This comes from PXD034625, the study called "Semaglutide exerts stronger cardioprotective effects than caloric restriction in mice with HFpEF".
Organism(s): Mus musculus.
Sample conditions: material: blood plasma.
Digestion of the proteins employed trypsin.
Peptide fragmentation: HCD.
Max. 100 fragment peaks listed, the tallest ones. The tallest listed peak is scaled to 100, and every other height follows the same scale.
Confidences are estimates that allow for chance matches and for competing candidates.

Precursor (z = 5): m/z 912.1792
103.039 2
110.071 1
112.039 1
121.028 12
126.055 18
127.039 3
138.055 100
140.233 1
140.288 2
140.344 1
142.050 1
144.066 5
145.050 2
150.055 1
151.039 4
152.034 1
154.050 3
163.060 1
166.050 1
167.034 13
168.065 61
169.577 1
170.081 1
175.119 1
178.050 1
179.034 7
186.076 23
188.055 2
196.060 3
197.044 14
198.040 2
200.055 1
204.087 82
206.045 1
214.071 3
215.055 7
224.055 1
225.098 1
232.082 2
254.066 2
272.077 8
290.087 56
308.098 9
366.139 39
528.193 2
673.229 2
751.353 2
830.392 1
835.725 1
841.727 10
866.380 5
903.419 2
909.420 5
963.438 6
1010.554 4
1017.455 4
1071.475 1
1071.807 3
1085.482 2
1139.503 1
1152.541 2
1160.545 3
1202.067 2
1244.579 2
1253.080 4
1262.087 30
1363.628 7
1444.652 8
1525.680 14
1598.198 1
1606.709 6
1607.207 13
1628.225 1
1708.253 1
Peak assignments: none
Candidate sequences: not identified
Observed mass: 4555.860 Da